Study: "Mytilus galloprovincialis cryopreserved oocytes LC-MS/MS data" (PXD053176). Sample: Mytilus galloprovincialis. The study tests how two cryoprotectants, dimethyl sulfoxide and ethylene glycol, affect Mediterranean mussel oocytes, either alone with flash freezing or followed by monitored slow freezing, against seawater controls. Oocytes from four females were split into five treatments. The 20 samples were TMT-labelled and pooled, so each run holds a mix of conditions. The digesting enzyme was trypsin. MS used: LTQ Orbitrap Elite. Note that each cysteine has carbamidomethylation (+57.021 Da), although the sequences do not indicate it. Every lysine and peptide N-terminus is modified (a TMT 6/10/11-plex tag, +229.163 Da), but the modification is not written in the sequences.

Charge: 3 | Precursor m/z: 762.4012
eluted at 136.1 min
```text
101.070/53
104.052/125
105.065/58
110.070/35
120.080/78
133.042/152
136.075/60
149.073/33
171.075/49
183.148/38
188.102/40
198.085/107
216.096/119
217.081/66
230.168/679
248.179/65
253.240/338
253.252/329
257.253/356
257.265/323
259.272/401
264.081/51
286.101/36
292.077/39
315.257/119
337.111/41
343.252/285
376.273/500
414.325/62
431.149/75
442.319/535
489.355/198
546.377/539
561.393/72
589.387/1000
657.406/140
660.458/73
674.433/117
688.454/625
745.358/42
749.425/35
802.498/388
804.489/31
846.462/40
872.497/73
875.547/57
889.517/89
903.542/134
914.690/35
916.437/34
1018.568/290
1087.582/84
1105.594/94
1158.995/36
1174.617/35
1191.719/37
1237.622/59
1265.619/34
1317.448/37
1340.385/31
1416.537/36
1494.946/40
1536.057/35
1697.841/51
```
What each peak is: y1 at 376.27, y2 at 489.36, y3 at 546.38, y4 at 674.43, y6 at 889.52, b1 at 343.25, b2 at 442.32, b3 at 589.39, b4 at 688.45, b5 at 802.50, b6 at 903.54, b7 at 1018.57, b8 at 1105.59, b9 at 1265.62, y4-NH3 at 657.41, y6-NH3 at 872.50, b8-H2O at 1087.58, a1 at 315.26, a2 at 414.33, a3 at 561.39, a4 at 660.46, a6 at 875.55, NT-CO internal at 188.10, NT-H2O internal at 198.09, NT internal at 216.10, TD internal at 217.08, CM-CO internal at 264.08, CM internal at 292.08, imm(Q) at 101.07, imm(M) at 104.05, imm(F) at 120.08, imm(C(cam)) at 133.04, whole tag at 230.17
Sequences that fit:
* IVFVNTDSCMQSQGLK, very strong, 99%
Chemical formula: C93[13C]8H167N23[15N]2O30S2
Share of listed intensity explained: 71%
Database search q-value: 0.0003
Protein match: Neutral ceramidase (MGAL_10B062732, A0A8B6BSA5)
Order not fixed by the main ion series: Q11-S12